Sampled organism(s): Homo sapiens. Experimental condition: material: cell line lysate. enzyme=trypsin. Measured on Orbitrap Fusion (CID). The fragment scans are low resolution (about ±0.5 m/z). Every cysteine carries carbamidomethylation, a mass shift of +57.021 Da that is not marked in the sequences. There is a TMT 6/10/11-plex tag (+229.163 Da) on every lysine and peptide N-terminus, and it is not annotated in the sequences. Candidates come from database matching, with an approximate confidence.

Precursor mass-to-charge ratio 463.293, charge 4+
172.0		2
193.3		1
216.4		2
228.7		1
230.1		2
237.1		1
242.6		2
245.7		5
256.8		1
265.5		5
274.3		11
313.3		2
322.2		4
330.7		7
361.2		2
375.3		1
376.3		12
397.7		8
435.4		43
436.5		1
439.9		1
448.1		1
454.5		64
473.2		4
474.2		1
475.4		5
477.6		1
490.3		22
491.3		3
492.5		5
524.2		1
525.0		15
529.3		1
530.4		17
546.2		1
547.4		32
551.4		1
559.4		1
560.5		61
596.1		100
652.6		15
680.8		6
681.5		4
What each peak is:
mz,ion
376.3,y1
490.3,y2
245.7,y2(2+)
547.4,y3
274.3,y3(2+)
330.7,y4(2+)
475.4,b7(2+)
525.0,b8(2+)
560.5,b9(2+)
596.1,b10(2+)
652.6,b11(2+)
530.4,y3-NH3
491.3,y2 M+1
Putative peptide: ILPT[-18.0106]LEAVAALGNK
Conf.: 0.35
Other possibilities: something else (0.65)